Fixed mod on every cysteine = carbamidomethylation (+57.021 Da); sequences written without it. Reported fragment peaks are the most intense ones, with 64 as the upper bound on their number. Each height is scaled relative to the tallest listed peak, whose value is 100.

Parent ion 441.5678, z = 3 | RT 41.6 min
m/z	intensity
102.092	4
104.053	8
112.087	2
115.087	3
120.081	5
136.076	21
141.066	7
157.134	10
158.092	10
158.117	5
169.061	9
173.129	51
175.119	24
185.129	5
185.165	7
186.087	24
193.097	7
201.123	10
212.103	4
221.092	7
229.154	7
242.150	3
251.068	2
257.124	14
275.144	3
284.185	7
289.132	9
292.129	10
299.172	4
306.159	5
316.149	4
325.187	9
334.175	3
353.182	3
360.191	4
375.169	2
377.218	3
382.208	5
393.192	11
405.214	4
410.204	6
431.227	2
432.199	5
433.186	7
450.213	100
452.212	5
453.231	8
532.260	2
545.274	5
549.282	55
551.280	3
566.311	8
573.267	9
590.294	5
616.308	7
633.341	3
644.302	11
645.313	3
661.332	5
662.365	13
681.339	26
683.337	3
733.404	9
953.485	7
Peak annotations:
- immonium M, 104.053
- immonium R-NH3, 112.087
- immonium Y, 136.076
- internal-AL-CO, 157.134
- a2, 158.092
- b2-NH3, 169.061
- y1, 175.119
- internal-AL, 185.129
- b2, 186.087
- internal-GY-CO, 193.097
- internal-GY, 221.092
- internal-ALG, 242.150
- b3, 257.124
- y5 2+, 275.144
- y2-NH3, 289.132
- internal-GYA, 292.129
- internal-NAL, 299.172
- y2, 306.159
- internal-LGY, 334.175
- b4-NH3, 353.182
- internal-VGSM, 375.169
- y3, 393.192
- internal-ALGY, 405.214
- b5-NH3, 410.204
- y4-H2O, 432.199
- y4-NH3, 433.186
- y4, 450.213
- y5-NH3, 532.260
- y5, 549.282
- b6-NH3, 573.267
- b6, 590.294
- a7, 633.341
- b7-NH3, 644.302
- b7, 661.332
- y6, 662.365
- y7, 733.404
- y9, 953.485
Best hit: ANALGYALVGSMR
Conf.: near certain
Modified residues: none
Molecular formula: C57H95N17O17S
Calculated monoisotopic mass: 1321.6813 Da
Error: +0.2 ppm
Bond coverage: 10 of 12
Protein's organism: Myxococcus xanthus
Precursor neutral mass: 1321.682 Da

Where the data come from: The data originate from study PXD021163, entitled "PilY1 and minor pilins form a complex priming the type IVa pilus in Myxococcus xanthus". Sample from Myxococcus xanthus DK 1622. Sample conditions: strain: DK1622 derivative. Digested with trypsin. Data acquired on Q Exactive.